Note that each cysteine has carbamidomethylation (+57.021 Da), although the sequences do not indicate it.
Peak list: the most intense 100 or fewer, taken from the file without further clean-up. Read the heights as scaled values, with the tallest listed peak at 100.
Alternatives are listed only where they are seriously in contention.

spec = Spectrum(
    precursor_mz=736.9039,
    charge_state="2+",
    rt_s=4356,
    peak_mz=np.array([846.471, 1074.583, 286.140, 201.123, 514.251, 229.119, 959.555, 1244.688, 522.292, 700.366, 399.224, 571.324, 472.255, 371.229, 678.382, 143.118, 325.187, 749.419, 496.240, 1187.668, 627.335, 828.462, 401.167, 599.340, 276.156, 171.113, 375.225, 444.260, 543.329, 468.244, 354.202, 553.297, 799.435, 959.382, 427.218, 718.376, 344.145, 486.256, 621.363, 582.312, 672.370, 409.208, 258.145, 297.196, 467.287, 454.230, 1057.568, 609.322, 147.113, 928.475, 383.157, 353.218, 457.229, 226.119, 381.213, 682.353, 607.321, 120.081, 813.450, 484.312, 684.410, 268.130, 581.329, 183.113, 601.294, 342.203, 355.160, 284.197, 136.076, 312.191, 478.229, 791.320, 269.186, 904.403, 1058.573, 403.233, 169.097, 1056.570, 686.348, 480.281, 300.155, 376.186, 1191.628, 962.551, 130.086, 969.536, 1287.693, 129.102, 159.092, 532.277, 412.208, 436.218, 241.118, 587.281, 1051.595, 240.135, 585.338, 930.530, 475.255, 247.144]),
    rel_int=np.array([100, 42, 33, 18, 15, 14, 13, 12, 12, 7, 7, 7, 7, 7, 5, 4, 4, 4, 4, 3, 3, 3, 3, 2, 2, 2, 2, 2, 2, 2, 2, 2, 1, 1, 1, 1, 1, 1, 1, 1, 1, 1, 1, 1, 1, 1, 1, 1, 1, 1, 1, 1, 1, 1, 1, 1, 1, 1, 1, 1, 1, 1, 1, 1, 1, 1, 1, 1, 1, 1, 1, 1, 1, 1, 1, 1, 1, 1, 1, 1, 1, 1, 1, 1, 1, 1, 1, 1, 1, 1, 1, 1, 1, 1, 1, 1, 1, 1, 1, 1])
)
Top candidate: DLGIDIPAGVFVEK
Match confidence: firm
Lower-ranked matches: none close
PTMs: none
Chemical formula: C68H109N15O21
Calculated mass: 1471.7922 Da
Precursor error: +0.7 ppm
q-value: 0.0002
Specificity: one end was not made by the enzyme
Peak assignments:
mz,ion
147.113,y1
276.156,y2
375.225,y3
522.292,y4
621.363,y5
678.382,y6
749.419,y7
846.471,y8
959.555,y9
480.281,y9^2
1074.583,y10
1187.668,y11
1244.688,y12
229.119,b2
286.140,b3
399.224,b4
514.251,b5
627.335,b6
129.102,y1-H2O
130.086,y1-NH3
828.462,y8-H2O
1056.570,y10-H2O
268.130,b3-H2O
381.213,b4-H2O
496.240,b5-H2O
609.322,b6-H2O
201.123,a2
258.145,a3
371.229,a4
486.256,a5
599.340,a6
143.118,int. LG-CO
169.097,int. PA
171.113,int. LG
226.119,int. PAG
247.144,int. VF
284.197,int. LGI
325.187,int. PAGV
342.203,int. IDI
376.186,int. FVE
403.233,int. GVFV
472.255,int. PAGVF
475.255,int. VFVE
571.324,int. PAGVFV
120.081,imm. F

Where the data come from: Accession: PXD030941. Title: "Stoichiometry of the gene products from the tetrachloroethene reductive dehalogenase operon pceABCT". Proteins were proteolysed with trypsin. Instrument for these spectra: Orbitrap Exploris 480.